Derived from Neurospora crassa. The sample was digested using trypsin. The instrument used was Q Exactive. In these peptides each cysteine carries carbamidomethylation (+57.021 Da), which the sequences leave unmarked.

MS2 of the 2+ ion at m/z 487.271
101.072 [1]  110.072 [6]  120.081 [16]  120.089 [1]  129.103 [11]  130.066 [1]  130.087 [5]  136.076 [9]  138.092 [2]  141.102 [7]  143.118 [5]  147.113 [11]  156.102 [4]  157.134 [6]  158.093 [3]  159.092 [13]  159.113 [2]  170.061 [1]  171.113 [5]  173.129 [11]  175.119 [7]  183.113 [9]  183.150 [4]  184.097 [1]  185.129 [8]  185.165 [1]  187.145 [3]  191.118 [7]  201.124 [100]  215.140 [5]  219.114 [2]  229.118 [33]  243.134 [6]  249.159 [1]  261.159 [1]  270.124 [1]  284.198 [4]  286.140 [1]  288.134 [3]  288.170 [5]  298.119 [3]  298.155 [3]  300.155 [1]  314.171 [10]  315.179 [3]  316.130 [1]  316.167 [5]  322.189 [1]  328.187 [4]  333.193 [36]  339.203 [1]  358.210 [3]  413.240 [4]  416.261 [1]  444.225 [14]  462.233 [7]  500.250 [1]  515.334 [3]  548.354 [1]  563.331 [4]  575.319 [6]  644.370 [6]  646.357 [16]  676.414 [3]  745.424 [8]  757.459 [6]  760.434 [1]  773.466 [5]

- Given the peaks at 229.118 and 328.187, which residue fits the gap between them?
  The match is valine (V): gap 99.069, residue mass 99.068.

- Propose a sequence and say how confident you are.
  1) DLVAIEWK 99%

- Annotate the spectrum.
  201.124	a2
333.193	y2
229.118	b2
646.357	y5
444.225	y3-H2O
159.092	Imm-W
129.103	y1-H2O
147.113	y1
314.171	int(AIE)
185.129	int(AI)
745.424	y6
462.233	y3
575.319	y4
157.134	int(AI-CO)
243.134	int(IE)
171.113	int(VA)
130.087	y1-NH3
316.167	y2-NH3
143.118	int(VA-CO)
215.140	int(IE-CO)
284.198	int(LVA)
413.240	int(VAIE)
328.187	b3
315.179	y2-H2O
288.134	int(EW-CO)
298.119	int(EW-H2O)
316.130	int(EW)
500.250	int(AIEW)

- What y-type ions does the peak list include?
  y1, y2, y3, y4, y5 and y6.